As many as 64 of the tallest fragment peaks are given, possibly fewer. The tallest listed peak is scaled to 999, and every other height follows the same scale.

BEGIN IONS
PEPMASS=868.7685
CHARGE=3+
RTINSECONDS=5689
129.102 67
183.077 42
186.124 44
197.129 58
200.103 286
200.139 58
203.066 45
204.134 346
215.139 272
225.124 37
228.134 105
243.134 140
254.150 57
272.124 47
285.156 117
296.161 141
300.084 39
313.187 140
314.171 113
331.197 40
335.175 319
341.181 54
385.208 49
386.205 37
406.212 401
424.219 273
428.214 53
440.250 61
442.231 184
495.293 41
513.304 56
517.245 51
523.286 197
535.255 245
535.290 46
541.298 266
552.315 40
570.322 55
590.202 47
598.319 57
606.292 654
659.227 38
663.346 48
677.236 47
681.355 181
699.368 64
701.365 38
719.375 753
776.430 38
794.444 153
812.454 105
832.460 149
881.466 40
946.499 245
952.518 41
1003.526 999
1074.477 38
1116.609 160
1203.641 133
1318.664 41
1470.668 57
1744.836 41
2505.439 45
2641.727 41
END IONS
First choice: EIAQVGTISANSDDSIGNIIAEAMGK - confident
Mods: none
Formula: C108H182N30O42S
Calculated monoisotopic mass: 2603.2749 Da
Error: +3.4 ppm
Matched intensity: 90%
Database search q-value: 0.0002
Protein: Chaperonin GroEL (groEL, A0A2K8UEQ2)
Peak annotations: y1-H2O = 129.102, y2-H2O = 186.124, int(AQ) = 200.103, int(QV-CO) = 200.139, int(SD) = 203.066, y2 = 204.134, a2 = 215.139, b2-H2O = 225.124, int(QV) = 228.134, b2 = 243.134, int(AEA) = 272.124, int(QVG) = 285.156, b3-H2O = 296.161, int(IAQ) = 313.187, b3 = 314.171, y3 = 335.175, int(IAEA) = 385.208, int(QVGT) = 386.205, y4 = 406.212, b4-H2O = 424.219, b4 = 442.231, a5 = 513.304, y5-H2O = 517.245, b5-H2O = 523.286, y5 = 535.255, b5 = 541.298, a6 = 570.322, b6 = 598.319, y6 = 606.292, b7-H2O = 681.355, b7 = 699.368, y7-H2O = 701.365, y7 = 719.375, b8-H2O = 794.444, b8 = 812.454, y8 = 832.460, b9-H2O = 881.466, y9 = 946.499, b10-H2O = 952.518, y10 = 1003.526, y11 = 1116.609, y12 = 1203.641, y13 = 1318.664, b15-H2O = 1470.668

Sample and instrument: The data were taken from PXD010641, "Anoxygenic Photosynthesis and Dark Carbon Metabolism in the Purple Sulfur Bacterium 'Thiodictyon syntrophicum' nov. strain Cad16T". This one is from Candidatus Thiodictyon syntrophicum str. Cad16. Cell pellets lysed in sodium deoxycholate, sonicated, digested with iST kit; nanoLC C18 column, Q Exactive DDA, label-free quantification with MaxQuant. Conditions of this sample: strain: Cad16T; genome: GCA_002813775.1; material: cells from in situ dialysis bag culture; medium: autotrophic Pfennig's medium II; setting: Lake Cadagno chemocline, in situ. The proteins had been digested by trypsin. Instrument: Q Exactive (fragmentation by HCD).